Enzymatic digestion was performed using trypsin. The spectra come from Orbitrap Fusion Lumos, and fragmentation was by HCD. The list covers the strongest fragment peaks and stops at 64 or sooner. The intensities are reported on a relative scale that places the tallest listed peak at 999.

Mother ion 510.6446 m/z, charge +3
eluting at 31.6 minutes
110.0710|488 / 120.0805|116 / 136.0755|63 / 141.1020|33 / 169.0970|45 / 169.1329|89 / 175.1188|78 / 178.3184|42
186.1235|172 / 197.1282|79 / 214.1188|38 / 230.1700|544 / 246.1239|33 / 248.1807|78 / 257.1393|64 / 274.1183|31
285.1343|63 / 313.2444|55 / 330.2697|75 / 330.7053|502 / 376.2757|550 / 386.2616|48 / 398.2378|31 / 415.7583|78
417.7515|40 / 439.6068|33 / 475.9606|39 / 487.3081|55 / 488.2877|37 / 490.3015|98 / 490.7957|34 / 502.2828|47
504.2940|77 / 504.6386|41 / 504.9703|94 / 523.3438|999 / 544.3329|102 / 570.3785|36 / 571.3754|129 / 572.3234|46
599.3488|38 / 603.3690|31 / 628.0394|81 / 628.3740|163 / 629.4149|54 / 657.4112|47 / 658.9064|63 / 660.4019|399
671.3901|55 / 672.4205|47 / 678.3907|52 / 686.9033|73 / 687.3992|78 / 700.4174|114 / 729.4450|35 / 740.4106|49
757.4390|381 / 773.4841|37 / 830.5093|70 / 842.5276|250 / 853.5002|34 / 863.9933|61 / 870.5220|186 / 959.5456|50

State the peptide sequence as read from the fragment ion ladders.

Precursor m/z = 510.6446, charge = 3+, neutral mass = 1528.912 Da.

For the y series, read from the C-terminus and start from water plus a proton (19.018):
y1 376.2757: +357.2579 = K(+229.16)
y2 523.3438: +147.0681 = F
y3 660.4019: +137.0581 = H
y4 773.4841: +113.0822 = L/I
y5 830.5093: +57.0252 = G
y6 959.5456: +129.0363 = E
Gap between the last y ion and the whole peptide (MH+): 570.37 = an open gap

For the b series, read from the N-terminus and start from a proton (1.007):
b2 214.1188: +213.1115 = a gap that fits G + R, or N + V (order open)
b3 571.3754: +357.2566 = K(+229.16)
b4 700.4174: +129.0420 = E
b5 757.4390: +57.0216 = G
b6 870.5220: +113.0830 = L/I
From the last b ion up to MH+ less water: 641.39 = an open gap

Putting the steps together: [gap 213.1115]K(+229.16)EGLHFK(+229.16). This is not a full sequence. Each L may be isoleucine.

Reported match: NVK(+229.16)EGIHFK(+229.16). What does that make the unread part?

213.1115 Da is NV, whose residues add up to 213.111.
Its calculated mass is 1528.913 Da, and the precursor gives 1528.912.

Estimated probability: 99%
Peak identities: 110.0710 -> immonium H, 120.0805 -> immonium F, 186.1235 -> a2, 214.1188 -> b2, 230.1700 -> whole tag, 257.1393 -> int. HF-CO, 285.1343 -> int. HF, 330.7053 -> y3++, 376.2757 -> y1, 415.7583 -> y5++, 439.6068 -> y7+++, 487.3081 -> int. K(+229.16)E, 504.2940 -> b7++, 504.6386 -> p-H2O+++, 504.9703 -> p-NH3+++, 523.3438 -> y2, 571.3754 -> b3, 657.4112 -> int. K(+229.16)EGI, 658.9064 -> y7++, 660.4019 -> y3, 672.4205 -> a4, 700.4174 -> b4, 729.4450 -> a5, 740.4106 -> b5-NH3, 757.4390 -> b5, 773.4841 -> y4, 830.5093 -> y5, 842.5276 -> a6, 853.5002 -> b6-NH3, 870.5220 -> b6, 959.5456 -> y6